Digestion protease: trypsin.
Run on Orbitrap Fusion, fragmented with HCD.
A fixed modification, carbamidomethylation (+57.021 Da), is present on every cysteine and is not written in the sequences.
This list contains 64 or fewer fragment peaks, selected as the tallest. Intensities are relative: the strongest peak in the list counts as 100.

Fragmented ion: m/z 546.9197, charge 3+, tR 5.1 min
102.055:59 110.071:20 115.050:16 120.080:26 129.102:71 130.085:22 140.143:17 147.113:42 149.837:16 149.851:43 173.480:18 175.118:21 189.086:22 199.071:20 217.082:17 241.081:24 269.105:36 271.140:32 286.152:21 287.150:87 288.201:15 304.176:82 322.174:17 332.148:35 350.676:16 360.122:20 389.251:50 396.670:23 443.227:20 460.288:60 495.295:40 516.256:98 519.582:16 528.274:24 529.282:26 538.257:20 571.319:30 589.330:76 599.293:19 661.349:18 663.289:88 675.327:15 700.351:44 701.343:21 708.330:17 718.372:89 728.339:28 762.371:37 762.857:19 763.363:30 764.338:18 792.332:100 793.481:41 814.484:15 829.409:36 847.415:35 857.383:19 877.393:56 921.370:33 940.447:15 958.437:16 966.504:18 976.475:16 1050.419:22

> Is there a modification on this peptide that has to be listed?
Yes, the peptide carries oxidation on M5 and a diglycine remnant of ubiquitin on K11.

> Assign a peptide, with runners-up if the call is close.
FRPDM(+15.99)EEEEAK(+114.04)K (99%)

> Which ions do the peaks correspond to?
102.055 is immonium E; 120.080 is immonium F; 129.102 is y1-H2O; 130.085 is y1-NH3; 147.113 is y1; 287.150 is b2-NH3; 304.176 is b2; 332.148 is b5 2+; 360.122 is int. PDM(+15.99); 389.251 is y2; 396.670 is b6 2+; 443.227 is int. EAK(+114.04); 460.288 is y3; 516.256 is b4; 571.319 is y4-H2O; 589.330 is y4; 599.293 is b5-CH4SO; 663.289 is b5; 701.343 is y5-NH3; 718.372 is y5; 728.339 is b6-CH4SO; 764.338 is a6; 792.332 is b6; 829.409 is y6-H2O; 847.415 is y6; 857.383 is b7-CH4SO; 921.370 is b7; 958.437 is y7-H2O; 1050.419 is b8

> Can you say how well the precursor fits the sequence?
Theoretical m/z = 546.9191, thus error = +1.1 ppm.